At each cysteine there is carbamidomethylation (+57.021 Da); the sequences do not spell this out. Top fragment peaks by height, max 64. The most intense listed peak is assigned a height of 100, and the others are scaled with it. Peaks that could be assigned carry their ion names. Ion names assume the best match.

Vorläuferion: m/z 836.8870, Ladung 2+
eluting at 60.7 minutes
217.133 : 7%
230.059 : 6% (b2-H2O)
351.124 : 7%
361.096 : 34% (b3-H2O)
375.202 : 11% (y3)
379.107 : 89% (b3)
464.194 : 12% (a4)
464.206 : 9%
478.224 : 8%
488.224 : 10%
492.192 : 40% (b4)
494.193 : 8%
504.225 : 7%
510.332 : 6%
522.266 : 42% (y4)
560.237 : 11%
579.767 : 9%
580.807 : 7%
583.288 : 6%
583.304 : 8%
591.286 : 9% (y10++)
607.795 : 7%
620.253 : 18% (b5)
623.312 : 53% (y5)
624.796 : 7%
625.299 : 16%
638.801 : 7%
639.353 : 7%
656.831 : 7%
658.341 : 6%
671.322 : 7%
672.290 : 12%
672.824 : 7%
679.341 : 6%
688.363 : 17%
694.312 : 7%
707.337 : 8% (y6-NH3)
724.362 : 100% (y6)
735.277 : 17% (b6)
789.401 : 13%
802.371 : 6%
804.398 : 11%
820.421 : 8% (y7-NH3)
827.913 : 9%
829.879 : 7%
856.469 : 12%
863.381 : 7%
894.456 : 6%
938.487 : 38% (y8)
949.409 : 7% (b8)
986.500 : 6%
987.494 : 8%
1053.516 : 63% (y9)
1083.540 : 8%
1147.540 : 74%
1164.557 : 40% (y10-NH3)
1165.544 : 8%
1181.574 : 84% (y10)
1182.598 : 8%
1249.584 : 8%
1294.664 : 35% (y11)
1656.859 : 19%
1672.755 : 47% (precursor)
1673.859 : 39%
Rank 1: CSMIQDTITTFNNK
Conf.: firm
Monoisotopic mass: 1671.7596 Da; Precursor mass error: -0.1 ppm; Explained intensity: 62%; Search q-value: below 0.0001; Measured neutral mass: 1671.759 Da; Stretches of unproven order: C1-M3, T7-I8, N12-K14

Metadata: The digestion used trypsin. The instrument used was timsTOF Pro.